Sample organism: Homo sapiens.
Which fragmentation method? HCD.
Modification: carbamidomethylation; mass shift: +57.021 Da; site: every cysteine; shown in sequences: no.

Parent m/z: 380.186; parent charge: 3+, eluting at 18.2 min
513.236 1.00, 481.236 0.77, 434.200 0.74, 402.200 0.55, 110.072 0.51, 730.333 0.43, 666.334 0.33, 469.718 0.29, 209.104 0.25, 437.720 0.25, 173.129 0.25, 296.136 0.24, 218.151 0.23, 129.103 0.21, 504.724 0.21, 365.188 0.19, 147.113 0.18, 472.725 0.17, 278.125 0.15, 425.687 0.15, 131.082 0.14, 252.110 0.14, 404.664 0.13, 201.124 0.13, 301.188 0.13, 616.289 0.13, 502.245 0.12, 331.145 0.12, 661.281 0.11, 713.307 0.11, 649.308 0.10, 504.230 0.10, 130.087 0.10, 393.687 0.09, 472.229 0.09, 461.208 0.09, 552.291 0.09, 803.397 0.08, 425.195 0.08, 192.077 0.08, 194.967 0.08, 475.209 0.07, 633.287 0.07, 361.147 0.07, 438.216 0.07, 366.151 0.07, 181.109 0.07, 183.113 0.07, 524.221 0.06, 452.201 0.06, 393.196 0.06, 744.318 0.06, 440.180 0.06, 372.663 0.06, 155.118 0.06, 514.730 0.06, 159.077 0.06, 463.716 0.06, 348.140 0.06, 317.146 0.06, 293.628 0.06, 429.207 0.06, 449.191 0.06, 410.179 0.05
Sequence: LSAHNNHM(ox)AK
How sure: 99%
Chemical formula: C46H75N17O15S; Bond coverage: 9 of 9; Source protein: Creatine kinase B-type (CKB, P12277); Residues: 23-32; Protein's organism: Homo sapiens; Measured neutral mass: 1137.536 Da; Order not shown by the fragments: none
Ions assigned: 147.11 y1+, 218.15 y2+, 365.19 y3+, 502.25 y4+, 616.29 y5+, 730.33 y6+, 434.20 y7++, 469.72 y8++, 513.24 y9++, 201.12 b2+, 461.21 b8++, 129.10 y1-H2O+, 130.09 y1-NH3+, 301.19 y3-CH4SO+, 552.29 y5-CH4SO+, 666.33 y6-CH4SO+, 713.31 y6-NH3+, 803.40 y7-CH4SO+, 402.20 y7-CH4SO++, 425.69 y7-NH3++, 437.72 y8-CH4SO++, 481.24 y9-CH4SO++, 504.23 y9-H2O++, 504.72 y9-NH3++, 183.11 b2-H2O+, 452.20 b8-H2O++, 173.13 a2+, 131.08 int. SA-CO, 159.08 int. SA, 181.11 int. AH-CO, 209.10 int. AH, 252.11 int. HN, 278.13 int. SAH-H2O, 296.14 int. SAH, 366.15 int. HNN, 410.18 int. SAHN, 110.07 H immonium